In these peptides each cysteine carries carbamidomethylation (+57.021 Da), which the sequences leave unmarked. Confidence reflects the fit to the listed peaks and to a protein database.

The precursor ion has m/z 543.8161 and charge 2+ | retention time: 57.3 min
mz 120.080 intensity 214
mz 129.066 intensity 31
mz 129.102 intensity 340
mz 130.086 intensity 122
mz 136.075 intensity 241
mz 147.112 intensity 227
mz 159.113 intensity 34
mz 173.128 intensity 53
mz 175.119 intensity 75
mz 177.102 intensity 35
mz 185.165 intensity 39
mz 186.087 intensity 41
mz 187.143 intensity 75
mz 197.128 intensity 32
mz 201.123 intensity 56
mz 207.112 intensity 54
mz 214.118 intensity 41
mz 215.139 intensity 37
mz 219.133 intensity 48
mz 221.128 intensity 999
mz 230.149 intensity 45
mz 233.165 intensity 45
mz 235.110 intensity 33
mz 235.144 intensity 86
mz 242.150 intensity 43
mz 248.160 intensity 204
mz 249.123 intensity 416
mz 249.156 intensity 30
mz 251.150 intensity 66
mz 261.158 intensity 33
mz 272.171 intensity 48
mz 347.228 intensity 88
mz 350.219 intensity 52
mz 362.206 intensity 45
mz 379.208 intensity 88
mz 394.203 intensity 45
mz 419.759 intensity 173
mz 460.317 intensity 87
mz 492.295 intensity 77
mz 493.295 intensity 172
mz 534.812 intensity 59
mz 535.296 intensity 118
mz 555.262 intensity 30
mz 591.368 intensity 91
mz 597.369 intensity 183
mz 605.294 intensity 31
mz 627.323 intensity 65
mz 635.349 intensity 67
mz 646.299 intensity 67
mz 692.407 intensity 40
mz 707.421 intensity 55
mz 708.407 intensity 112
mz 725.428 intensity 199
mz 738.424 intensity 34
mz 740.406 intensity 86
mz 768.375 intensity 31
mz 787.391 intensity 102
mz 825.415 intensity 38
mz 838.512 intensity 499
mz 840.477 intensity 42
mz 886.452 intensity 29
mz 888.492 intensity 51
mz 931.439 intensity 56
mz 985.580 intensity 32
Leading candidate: TFLQHLVTK, 99%
Molecular formula: C51H83N13O13
Precursor mass error: -5.2 ppm
Matched intensity: 73%
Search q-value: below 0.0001
Precursor neutral mass: 1085.618 Da
Order taken from the database: none
What each peak is:
m/z 120.080: imm F
m/z 129.102: y1-18
m/z 130.086: y1-17
m/z 147.112: y1
m/z 173.128: int(VT-28)
m/z 201.123: int(VT)
m/z 221.128: a2
m/z 230.149: y2-18
m/z 233.165: int(FL-28)
m/z 242.150: int(LQ)
m/z 248.160: y2
m/z 249.123: b2
m/z 251.150: int(HL)
m/z 261.158: int(FL)
m/z 347.228: y3
m/z 350.219: int(HLV)
m/z 362.206: b3
m/z 379.208: int(LQH)
m/z 419.759: y7^2
m/z 460.317: y4
m/z 492.295: int(LQHL)
m/z 493.295: y8^2
m/z 534.812: p-18^2
m/z 597.369: y5
m/z 627.323: b5
m/z 707.421: y6-18
m/z 708.407: y6-17
m/z 725.428: y6
m/z 740.406: b6
m/z 838.512: y7
m/z 985.580: y8

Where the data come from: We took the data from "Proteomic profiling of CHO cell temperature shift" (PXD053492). Derived from Cricetulus griseus. Sample details: strain: CHO-K1 (monoclonal antibody producing); material: cells; medium: SFM-II; treatment: temperature shift to 31 °C. The digest was prepared with trypsin. Instrument: Orbitrap Eclipse (fragmentation by HCD).